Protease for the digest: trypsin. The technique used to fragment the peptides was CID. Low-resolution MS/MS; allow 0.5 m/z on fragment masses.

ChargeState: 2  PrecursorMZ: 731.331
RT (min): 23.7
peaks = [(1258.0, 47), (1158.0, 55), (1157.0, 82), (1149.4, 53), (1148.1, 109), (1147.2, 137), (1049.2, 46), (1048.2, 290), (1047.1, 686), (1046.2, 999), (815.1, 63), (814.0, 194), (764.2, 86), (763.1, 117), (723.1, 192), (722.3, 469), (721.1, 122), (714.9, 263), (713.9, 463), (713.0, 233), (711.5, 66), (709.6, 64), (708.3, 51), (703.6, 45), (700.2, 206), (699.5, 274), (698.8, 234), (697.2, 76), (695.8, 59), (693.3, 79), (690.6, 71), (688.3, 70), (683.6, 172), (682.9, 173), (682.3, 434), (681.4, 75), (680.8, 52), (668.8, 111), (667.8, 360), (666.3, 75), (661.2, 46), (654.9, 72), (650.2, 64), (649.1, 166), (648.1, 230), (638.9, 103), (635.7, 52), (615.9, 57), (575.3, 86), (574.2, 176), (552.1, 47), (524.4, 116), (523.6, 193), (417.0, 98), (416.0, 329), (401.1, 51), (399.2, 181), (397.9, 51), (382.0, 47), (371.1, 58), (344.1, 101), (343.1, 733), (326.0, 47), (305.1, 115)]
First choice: GQETPGEDPM[+15.9949]VTGK (confident, 99%)
Modifications: oxidation on M10 | Chemical formula: C59H96N16O25S | Theoretical neutral mass: 1460.6453 Da | Bonds covered: 6 of 13 | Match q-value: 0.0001 | Measured neutral mass: 1460.647 Da | Order not fixed by the main ion series: G1-Q2, P5-E7, P9-V11, T12-K14
Peak identities: y3 305.1, y6 648.1, y7 763.1, y7++ 382.0, y10 1046.2, y10++ 523.6, y11 1147.2, y11++ 574.2, y12++ 638.9, b4 416.0, b8 814.0, b4-H2O 397.9, b6-H2O 552.1, p-H2O++ 722.3, b4 isotope 417.0, b8 isotope 815.1, y10 isotope 1047.1, y11 isotope 1148.1